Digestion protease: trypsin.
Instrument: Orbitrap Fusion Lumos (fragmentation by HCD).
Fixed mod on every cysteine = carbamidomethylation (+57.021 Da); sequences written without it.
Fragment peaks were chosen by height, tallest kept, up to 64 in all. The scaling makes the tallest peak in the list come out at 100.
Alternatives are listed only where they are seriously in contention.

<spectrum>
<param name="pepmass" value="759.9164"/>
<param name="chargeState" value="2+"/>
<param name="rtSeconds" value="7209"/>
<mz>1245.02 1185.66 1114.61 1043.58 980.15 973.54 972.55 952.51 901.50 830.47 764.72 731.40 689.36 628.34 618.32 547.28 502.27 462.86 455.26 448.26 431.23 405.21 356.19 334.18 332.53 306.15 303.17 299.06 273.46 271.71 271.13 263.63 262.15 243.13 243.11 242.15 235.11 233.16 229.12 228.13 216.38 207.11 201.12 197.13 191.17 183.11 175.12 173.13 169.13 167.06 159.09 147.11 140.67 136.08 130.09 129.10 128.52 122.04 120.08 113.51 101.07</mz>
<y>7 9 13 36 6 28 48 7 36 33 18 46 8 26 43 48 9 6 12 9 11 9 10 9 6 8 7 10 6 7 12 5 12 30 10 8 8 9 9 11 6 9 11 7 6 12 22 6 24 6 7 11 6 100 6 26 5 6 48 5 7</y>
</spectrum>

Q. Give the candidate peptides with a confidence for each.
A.
1. GLYAAAAAVLAGVESR (confidence 0.99)

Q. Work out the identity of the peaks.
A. 136.08 -> Imm-Y; 547.28 -> b6; 972.55 -> b11; 731.40 -> y7; 618.32 -> b7; 1043.58 -> y11; 901.50 -> b10; 830.47 -> y8; 175.12 -> y1; 1114.61 -> y12; 262.15 -> y2; 228.13 -> int. AGV; 201.12 -> int. VE-CO; 229.12 -> int. VE; 207.11 -> int. YA-CO; 405.21 -> b4; 334.18 -> b3; 1185.66 -> y13; 235.11 -> int. YA; 242.15 -> int. AAV; 306.15 -> int. YAA; 689.36 -> b8

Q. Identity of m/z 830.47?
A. That's y8 at m/z 830.47, in other words the last 8 residues (VLAGVESR), charge 1+.

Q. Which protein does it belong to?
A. 28S rRNA (cytosine-C(5))-methyltransferase (Nsun5, Q8K4F6), residues 2 to 17.